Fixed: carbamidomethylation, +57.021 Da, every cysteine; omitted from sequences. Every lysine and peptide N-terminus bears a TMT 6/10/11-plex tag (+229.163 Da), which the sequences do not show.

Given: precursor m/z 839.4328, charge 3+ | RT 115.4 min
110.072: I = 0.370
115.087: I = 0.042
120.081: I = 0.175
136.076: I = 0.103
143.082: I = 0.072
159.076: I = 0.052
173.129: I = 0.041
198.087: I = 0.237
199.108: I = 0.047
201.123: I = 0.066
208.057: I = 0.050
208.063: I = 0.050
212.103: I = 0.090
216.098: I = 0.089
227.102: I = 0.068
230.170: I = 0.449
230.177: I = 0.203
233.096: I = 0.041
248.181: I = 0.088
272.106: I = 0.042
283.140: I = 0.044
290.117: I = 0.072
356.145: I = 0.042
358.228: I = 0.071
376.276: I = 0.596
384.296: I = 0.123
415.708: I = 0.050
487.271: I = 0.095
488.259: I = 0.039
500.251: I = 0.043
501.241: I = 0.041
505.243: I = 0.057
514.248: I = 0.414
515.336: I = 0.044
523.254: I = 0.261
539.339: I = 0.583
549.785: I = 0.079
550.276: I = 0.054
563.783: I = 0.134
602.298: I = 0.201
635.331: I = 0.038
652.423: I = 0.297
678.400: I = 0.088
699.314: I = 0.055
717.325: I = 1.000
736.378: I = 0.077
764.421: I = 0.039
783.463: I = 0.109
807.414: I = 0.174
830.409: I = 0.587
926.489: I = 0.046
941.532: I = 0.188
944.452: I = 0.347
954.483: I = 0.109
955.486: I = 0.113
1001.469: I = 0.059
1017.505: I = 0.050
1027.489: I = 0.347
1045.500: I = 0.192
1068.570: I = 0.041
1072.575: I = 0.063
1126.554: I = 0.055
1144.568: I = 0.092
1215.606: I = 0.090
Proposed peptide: GAEDDLNTVAAGTMTGMLYK (confident)
Precursor error: +2.4 ppm; Matched intensity: 65%; Cleavages seen: 15 of 19; Precursor neutral mass: 2515.277 Da
Peaks accounted for: 717.325 b5, 376.276 y1, 830.409 b6, 539.339 y2, 230.170 tag ion, 944.452 b7, 1027.489 b8-H2O, 652.423 y3, 198.087 int. NT-H2O, 602.298 b4, 1045.500 b8, 941.532 y6, 783.463 y4, 136.076 imm(Y), 487.271 b3, 1144.568 b9, 1215.606 b10, 216.098 int. NT, 290.117 int. GTM, 143.082 int. AA, 358.228 b2, 201.123 int. TV, 1072.575 y7, 1126.554 b9-H2O, 699.314 b5-H2O, 159.076 int. GT, 1017.505 a8, 115.087 int. AA-CO, 272.106 int. GTM-H2O, 173.129 int. TV-CO, 233.096 int. TM

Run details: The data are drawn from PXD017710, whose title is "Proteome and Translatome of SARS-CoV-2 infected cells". The sample under study is from Homo sapiens. Experimental condition: run type: fraction series; material: cells; fraction: 5. The proteins were cleaved with trypsin. Instrument: Q Exactive HF; fragmentation: HCD.